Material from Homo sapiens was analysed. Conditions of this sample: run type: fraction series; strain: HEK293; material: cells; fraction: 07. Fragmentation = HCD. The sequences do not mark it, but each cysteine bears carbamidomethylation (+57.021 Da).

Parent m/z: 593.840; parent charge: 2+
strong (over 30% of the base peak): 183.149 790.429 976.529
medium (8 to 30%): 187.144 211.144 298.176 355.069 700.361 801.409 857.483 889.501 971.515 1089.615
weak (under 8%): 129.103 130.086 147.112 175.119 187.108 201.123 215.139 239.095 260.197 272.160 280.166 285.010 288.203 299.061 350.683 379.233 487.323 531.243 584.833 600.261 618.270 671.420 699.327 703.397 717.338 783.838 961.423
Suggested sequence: PISVSSEQVLK
ID confidence: almost certain
Formula: C52H91N13O18
Protein: Carbonic anhydrase 2 (CA2, P00918)
Residues: 214-224
Protein's organism: Homo sapiens
Neutral mass: 1185.665 Da
Order not fixed by the main ion series: S6-E7, Q8-V9
Interpreted peaks: y1-H2O at 129.103; y1-NH3 at 130.086; y1 at 147.112; a2 at 183.149; int. SV at 187.108; int. IS at 201.123; b2 at 211.144; y2 at 260.197; b3-H2O at 280.166; b3 at 298.176; b4-H2O at 379.233; y4 at 487.323; p-H2O++ at 584.833; y6 at 703.397; y7 at 790.429; y8 at 889.501; y9 at 976.529; y10 at 1089.615